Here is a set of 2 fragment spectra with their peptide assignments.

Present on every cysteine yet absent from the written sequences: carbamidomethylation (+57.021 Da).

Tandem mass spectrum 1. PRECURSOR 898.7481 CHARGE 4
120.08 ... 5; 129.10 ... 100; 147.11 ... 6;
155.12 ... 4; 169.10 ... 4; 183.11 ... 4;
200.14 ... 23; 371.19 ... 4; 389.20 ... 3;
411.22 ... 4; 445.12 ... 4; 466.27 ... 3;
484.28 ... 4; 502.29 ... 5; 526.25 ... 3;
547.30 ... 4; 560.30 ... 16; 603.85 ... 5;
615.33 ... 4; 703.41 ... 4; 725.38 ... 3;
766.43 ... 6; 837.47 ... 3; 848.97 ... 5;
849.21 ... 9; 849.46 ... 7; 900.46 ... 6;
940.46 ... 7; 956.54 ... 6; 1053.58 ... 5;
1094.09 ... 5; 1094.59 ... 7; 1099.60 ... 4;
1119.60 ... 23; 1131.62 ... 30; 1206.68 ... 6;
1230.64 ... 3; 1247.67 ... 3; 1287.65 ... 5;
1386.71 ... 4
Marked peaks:
ion	m/z
y1 +K	147.11
y3 +YT	411.22
y8	940.46
y11 +SFL	1287.65
y12 +V	1386.71
y19 2+	1094.09
y25 3+	956.54
y30 3+	1131.62
y30 4+	848.97
b2 +AK	200.14
b7	725.38
b13 2+	703.41
y1-H2O	129.10
b2-NH3	183.11
immonium F	120.08
y30 4+ M+1	849.21
y30 4+ M+2	849.46
y19 2+ M+1	1094.59
Likeliest peptide: AKPALEDLRQGLLPVLESFKVSFLSALEEYTK, 90%
Share of listed intensity explained: 66% | Bond coverage: 8 of 31

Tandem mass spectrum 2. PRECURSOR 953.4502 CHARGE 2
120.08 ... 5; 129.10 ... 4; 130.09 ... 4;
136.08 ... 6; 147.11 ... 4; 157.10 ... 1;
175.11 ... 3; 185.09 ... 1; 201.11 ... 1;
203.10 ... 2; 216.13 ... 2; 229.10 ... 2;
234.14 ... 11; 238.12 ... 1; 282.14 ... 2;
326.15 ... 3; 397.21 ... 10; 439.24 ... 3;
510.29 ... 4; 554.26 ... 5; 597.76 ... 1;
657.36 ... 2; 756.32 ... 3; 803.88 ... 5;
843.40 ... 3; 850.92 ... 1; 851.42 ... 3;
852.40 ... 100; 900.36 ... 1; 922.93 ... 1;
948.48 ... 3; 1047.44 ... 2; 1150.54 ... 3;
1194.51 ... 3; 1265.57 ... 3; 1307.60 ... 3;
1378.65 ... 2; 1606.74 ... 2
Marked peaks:
ion	m/z
y1 +K	147.11
y2 +S	234.14
y4 +LY	510.29
y5 +F	657.36
y8 +GSF	948.48
y10 +SD	1150.54
y11 +D	1265.57
y12 +L	1378.65
y14 +PM	1606.74
y14 2+	803.88
y15 2+ +P	852.40
b2 +TT	203.10
b4 +PP	397.21
y1-H2O	129.10
y1-NH3	130.09
y2-H2O	216.13
b2-H2O	185.09
b3-H2O	282.14
a2	175.11
internal PM-CO	201.11
internal PM	229.10
internal PPM	326.15
internal PPML	439.24
internal PPMLD	554.26
immonium F	120.08
immonium Y	136.08
Likeliest peptide: TTPPMLDSDGSFFLYSK, 99%
Share of listed intensity explained: 89% | Bond coverage: 11 of 16

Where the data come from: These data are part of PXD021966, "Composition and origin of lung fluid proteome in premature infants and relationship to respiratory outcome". Sample source (organism): Homo sapiens. Sample conditions: material: blood plasma; clinical group: intubated premature infant with lung injury. Peptides were generated by digestion with trypsin. Precursors were fragmented using HCD; instrument: Q Exactive.